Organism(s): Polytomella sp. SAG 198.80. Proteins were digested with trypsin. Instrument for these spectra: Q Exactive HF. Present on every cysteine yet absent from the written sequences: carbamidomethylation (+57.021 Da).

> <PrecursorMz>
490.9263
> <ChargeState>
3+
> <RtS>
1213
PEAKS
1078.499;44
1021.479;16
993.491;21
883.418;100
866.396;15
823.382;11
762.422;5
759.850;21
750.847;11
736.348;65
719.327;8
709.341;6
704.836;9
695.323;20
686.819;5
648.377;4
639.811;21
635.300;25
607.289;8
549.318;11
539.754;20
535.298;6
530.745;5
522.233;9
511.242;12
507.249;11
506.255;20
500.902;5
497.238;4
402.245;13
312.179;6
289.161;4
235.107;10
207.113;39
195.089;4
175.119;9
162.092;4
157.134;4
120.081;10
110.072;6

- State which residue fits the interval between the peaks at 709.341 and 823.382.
  The gap equals 114.041 and corresponds to asparagine (N), which has a residue mass of 114.043.

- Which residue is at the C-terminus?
  Arginine, R.

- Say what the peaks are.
  y_8 993.491
y_3 402.245
y_6 823.382
y_4 549.318
immonium F 120.081
y_1 175.119
b_5 535.298
immonium H 110.072
y_5 709.341
b_7 762.422
b_6 648.377
y_2 289.161

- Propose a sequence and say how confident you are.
  1) IINHGINCFINR 99%

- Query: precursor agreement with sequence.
  Error +0.6 ppm vs. calculated m/z 490.9260.